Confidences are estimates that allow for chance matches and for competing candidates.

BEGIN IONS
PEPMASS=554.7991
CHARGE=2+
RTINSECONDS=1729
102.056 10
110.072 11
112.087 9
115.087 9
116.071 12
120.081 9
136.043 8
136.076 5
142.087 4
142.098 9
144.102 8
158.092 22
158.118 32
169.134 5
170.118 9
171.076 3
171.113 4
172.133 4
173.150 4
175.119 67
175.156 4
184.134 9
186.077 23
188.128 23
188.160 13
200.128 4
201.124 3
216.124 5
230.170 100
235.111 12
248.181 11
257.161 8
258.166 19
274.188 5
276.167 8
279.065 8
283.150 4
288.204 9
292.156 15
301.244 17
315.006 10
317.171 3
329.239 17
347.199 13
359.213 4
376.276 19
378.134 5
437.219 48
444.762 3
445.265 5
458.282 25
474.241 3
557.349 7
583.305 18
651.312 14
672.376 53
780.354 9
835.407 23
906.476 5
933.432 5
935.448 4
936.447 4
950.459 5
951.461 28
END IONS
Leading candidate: (+229.16)-VEVDM(+31.99)VR
Certainty: highly likely, 90%
Chemical formula: C43[13C]4H82N11[15N]O16S | Calculated mass: 1107.5797 Da | Intensity explained: 50% | Bond coverage: 6 of 6 | From protein: GPI-anchor transamidase component PIGS (Pigs, Q6PD26) | Location: 378-384 | Species: Mus musculus
Peaks accounted for: Imm-E (102.056), Imm-R-NH3 (112.087), y1-NH3 (158.092), y1 (175.119), intact tag (230.170), y2-NH3 (257.161), y2 (274.188), a1 (301.244), b1 (329.239), int. VDM(+31.99) (378.134), y3 (437.219), b2 (458.282), b3 (557.349), y5 (651.312), b4 (672.376), y6 (780.354), b5 (835.407)

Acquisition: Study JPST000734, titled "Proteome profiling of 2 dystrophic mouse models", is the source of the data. Material from Mus musculus was analysed. The sample: strain: C57BL/6 background; material: tibialis anterior muscle; health: mixed: healthy and Duchenne muscular dystrophy models; time: 80 weeks of age; multiplexed genotypes: wild type, mdx, mdx52 (3 mice each); fraction: IEF fraction 37. Proteins were cut into peptides with trypsin. Which instrument and fragmentation? Q Exactive and HCD.